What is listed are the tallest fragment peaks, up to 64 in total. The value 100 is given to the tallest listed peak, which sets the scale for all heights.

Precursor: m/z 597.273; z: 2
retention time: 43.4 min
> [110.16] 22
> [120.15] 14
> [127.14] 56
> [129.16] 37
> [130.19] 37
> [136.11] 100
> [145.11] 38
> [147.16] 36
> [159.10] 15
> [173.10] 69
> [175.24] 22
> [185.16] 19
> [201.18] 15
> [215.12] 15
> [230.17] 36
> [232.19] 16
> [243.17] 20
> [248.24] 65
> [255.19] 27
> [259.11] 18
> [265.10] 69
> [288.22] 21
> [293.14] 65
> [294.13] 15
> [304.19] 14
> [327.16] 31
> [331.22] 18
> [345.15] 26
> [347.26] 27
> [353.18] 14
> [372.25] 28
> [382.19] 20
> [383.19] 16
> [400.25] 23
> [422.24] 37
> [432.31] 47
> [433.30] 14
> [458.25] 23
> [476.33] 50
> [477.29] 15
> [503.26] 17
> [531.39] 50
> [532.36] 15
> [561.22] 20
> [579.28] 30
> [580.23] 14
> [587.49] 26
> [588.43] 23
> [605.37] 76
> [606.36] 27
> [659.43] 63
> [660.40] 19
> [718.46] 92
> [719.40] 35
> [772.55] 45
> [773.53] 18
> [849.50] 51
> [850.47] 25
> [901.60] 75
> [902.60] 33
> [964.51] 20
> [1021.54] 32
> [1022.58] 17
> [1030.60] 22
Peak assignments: y_1-H2O 129.16 | a_2 145.11 | y_1 147.16 | b_2 173.10 | b_3 230.17 | y_2 248.24 | b_4-H2O 327.16 | b_4 345.15 | y_3 347.26 | b_5-H2O or y_4-H2O 458.25 | y_4 476.33 | y_4 M+1 477.29 | y_5 605.37 | y_5 M+1 606.36 | y_6 718.46 | y_6 M+1 719.40 | y_7 849.50 | y_7 M+1 850.47 | y_8 964.51 | y_9 1021.54 | y_9 M+1 1022.58
Proposed sequence: GDGDMLEEVTK
Confidence in the match: 0.99
Theoretical neutral mass: 1192.5282 Da; Bonds covered: 9 of 10; Protein: Pentacotripeptide-repeat region of PRORP domain-containing protein (Tb09.211.3720, Q38DD7); Protein positions: 265-275; Protein's organism: Trypanosoma brucei; Neutral mass: 1192.531 Da

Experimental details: Organism: Trypanosoma brucei. Protein cleavage by trypsin. Measured on Orbitrap Fusion Lumos (HCD). Fragment masses are of low resolution, good to about 0.5 m/z.